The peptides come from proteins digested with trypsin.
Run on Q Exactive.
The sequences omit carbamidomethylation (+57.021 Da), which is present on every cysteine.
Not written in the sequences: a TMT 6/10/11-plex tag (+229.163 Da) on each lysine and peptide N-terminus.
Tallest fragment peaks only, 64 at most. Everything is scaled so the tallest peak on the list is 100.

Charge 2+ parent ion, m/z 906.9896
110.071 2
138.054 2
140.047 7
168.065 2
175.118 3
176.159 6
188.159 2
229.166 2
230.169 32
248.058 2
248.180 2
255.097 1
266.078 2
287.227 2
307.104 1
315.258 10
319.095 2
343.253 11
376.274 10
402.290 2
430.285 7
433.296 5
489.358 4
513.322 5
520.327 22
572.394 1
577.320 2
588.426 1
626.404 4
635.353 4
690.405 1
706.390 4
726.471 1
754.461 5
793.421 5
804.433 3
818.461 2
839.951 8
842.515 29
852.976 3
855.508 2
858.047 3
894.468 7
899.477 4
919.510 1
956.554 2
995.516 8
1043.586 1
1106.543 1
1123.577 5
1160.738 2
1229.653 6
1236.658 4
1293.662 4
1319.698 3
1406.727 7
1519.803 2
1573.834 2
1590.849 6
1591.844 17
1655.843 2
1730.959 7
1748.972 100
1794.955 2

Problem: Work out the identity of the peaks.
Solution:
mz,ion
376.27,y1+
433.30,y2+
520.33,y3+
635.35,y4+
706.39,y5+
793.42,y6+
894.47,y7+
995.52,y8+
1123.58,y9+
1236.66,y10+
343.25,b1+
430.29,b2+
577.32,b3+
690.41,b4+
818.46,b5+
919.51,b6+
1293.66,b10+
1106.54,y9-NH3+
1319.70,y11-CH4SO+
1406.73,y12-CH4SO+
513.32,b3-CH4SO+
626.40,b4-CH4SO+
754.46,b5-CH4SO+
855.51,b6-CH4SO+
956.55,b7-CH4SO+
1043.59,b8-CH4SO+
1229.65,b10-CH4SO+
315.26,a1+
402.29,a2+
230.17,cleaved tag

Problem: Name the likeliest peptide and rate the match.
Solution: ISM[Oxidation]LQTTSADSGK (prob. 99%)